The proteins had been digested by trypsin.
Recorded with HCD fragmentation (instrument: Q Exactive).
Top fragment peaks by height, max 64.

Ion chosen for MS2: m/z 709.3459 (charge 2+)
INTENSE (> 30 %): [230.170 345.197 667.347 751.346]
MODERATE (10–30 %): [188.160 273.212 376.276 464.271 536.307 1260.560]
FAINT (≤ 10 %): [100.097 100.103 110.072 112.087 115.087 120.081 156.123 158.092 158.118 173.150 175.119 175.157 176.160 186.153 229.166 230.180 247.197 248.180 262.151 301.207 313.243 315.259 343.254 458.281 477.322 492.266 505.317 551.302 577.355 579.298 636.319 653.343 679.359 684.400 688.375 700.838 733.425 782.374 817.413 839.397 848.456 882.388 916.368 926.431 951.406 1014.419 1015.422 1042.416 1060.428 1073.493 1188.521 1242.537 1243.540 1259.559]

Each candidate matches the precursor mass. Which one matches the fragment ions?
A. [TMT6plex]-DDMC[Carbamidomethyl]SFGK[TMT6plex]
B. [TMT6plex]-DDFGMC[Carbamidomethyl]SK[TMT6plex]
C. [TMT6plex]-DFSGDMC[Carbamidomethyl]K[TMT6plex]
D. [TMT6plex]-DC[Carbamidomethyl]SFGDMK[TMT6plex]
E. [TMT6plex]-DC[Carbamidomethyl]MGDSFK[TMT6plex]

C.

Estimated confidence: 0.99
Marked peaks: 120.081 is F immonium, 230.170 is tag ion, 345.197 is b1+, 376.276 is y1+, 464.271 is a2+, 492.266 is b2+, 536.307 is y2+, 551.302 is a3+, 579.298 is b3+, 636.319 is b4+, 667.347 is y3+, 700.838 is precursor-NH3++, 751.346 is b5+, 782.374 is y4+, 839.397 is y5+, 882.388 is b6+, 926.431 is y6+, 1014.419 is a7+, 1042.416 is b7+, 1073.493 is y7+